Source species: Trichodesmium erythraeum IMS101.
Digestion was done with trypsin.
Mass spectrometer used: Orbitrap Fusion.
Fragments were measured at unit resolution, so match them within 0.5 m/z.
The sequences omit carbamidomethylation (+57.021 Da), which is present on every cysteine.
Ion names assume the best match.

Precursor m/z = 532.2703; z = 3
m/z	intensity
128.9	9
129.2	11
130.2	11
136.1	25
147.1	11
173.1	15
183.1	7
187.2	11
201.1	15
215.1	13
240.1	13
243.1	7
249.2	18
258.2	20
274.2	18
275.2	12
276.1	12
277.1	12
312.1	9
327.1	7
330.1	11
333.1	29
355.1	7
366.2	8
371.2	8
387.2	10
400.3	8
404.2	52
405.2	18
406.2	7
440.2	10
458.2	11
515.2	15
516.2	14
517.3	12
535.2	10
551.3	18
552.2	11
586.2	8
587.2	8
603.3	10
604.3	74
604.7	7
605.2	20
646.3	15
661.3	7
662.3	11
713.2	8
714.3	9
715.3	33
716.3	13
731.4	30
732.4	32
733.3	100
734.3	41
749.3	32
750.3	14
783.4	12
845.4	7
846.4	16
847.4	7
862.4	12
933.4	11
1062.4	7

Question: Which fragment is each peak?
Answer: 147.1 is y1+ +K, 276.1 is y2+ +E, 333.1 is y3+ +G, 404.2 is y4+ +A, 604.3 is y6+ +AE, 733.3 is y7+ +E, 846.4 is y8+ +L, 933.4 is y9+ +S, 662.3 is b5+, 749.3 is b6+ +S, 862.4 is b7+ +L, 1062.4 is b9+ +EA, 515.2 is y5-H2O+, 586.2 is y6-H2O+, 274.2 is b2-H2O+, 731.4 is b6-H2O+, 732.4 is b6-NH3+, 845.4 is b7-NH3+, 387.2 is b3-H2O+ or y4-NH3+, 136.1 is immonium Y, 734.3 is y7+ iso1, 750.3 is b6+ iso1, 847.4 is y8+ iso1

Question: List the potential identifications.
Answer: KYLEQSLEAEAGEK (99%)

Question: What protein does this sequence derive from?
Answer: Dynamin N-terminal domain-containing protein (Tery_4018, Q10XI8), residues 733 to 746.